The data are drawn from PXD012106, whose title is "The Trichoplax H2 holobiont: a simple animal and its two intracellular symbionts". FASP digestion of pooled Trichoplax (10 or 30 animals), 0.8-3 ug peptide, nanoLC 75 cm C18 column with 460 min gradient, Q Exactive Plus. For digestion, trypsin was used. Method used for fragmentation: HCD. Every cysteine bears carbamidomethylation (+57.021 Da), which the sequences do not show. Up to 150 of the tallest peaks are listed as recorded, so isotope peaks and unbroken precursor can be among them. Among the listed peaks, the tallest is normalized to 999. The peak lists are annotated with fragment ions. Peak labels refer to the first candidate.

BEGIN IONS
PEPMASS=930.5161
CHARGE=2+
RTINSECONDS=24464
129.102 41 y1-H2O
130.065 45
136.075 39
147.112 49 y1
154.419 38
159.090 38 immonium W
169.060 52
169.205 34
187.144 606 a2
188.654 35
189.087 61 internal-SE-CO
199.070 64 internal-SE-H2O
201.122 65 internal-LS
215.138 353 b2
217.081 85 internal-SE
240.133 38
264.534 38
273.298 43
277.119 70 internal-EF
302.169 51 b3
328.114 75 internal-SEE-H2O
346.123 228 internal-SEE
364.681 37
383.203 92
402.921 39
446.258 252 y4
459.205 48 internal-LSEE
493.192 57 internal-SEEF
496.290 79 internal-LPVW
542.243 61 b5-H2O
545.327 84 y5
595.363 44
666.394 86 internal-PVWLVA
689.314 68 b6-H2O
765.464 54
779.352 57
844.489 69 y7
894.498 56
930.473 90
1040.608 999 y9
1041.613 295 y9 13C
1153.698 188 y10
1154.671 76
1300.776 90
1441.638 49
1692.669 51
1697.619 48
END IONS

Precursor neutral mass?
1859.018 Da [(m/z − 1.00728) × 2].

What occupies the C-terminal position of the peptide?
K (lysine).

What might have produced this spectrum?
TLSEEFLPVWLVAVEK
Est. probability: 90%

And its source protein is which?
Uncharacterized protein (TRIADDRAFT_37628, B3RW70, Trichoplax adhaerens), residues 122 to 137.